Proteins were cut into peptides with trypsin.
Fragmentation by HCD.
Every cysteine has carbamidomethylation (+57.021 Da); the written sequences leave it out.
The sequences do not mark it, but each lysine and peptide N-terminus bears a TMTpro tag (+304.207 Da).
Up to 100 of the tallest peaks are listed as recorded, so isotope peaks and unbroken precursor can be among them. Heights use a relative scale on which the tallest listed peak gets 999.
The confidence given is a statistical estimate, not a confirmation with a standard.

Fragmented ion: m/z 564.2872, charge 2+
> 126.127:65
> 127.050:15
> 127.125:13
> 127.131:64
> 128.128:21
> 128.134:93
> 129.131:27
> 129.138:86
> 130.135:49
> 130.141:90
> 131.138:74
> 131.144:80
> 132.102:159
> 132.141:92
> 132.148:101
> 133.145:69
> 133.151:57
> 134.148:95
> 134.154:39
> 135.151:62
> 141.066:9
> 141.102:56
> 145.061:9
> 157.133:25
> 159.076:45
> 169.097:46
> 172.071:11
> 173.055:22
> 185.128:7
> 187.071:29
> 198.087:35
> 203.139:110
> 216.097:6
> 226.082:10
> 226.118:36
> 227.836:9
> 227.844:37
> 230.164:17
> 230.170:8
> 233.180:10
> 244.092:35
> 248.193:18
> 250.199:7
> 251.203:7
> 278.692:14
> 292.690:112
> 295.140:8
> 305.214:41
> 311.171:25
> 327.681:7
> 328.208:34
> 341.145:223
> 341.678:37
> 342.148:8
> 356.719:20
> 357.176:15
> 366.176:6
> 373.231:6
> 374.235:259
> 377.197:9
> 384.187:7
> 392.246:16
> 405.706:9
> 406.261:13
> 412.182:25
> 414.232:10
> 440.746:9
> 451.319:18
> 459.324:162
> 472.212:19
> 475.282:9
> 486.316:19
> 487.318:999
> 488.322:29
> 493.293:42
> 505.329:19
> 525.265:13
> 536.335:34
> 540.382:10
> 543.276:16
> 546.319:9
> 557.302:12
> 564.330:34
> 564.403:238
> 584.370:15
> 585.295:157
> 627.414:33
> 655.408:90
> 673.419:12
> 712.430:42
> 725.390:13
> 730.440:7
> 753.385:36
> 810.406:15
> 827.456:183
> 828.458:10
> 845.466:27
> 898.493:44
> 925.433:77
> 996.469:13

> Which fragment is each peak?
487.318 b2-H3PO4 | 341.145 int(PAGD) | 827.456 b6-H3PO4 | 585.295 b2 | 203.139 y2 | 132.148 reporter | 134.148 reporter | 128.134 reporter | 132.141 reporter | 655.408 b4-H3PO4 | 130.141 reporter | 129.138 reporter | 131.144 reporter | 925.433 b6 | 131.138 reporter | 133.145 reporter | 126.127 reporter | 127.131 reporter | 135.151 reporter | 133.151 reporter | 141.102 int(PA-CO) | 130.135 reporter | 169.097 int(PA) | 159.076 int(DA-CO) | 898.493 b7-H3PO4 | 712.430 b5-H3PO4 | 305.214 tag ion | 134.154 reporter | 226.118 int(PAG) | 753.385 b4 | 244.092 int(AGD) | 488.322 b2-H3PO4 13C | 187.071 int(DA) | 129.131 reporter | 412.182 int(PAGDA) | 173.055 int(GD) | 128.128 reporter | 472.212 b1 | 543.276 y6 | 584.370 b3-H3PO4 | 810.406 b5 | 357.176 y4-H2O | 996.469 b7 | 525.265 y6-H2O | 725.390 a4 | 127.125 reporter | 557.302 a2 | 828.458 b6-H3PO4 13C | 145.061 int(GD-CO) | 342.148 int(PAGD) 13C | 185.128 y2-H2O

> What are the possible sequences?
S(ph)LPAGDAL
Chance of being right: 99%

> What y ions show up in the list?
y2 and y6.

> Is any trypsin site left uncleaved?
No missed sites.

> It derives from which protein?
Rho guanine nucleotide exchange factor 2 (ARHGEF2, Q92974), residues 886 to 893.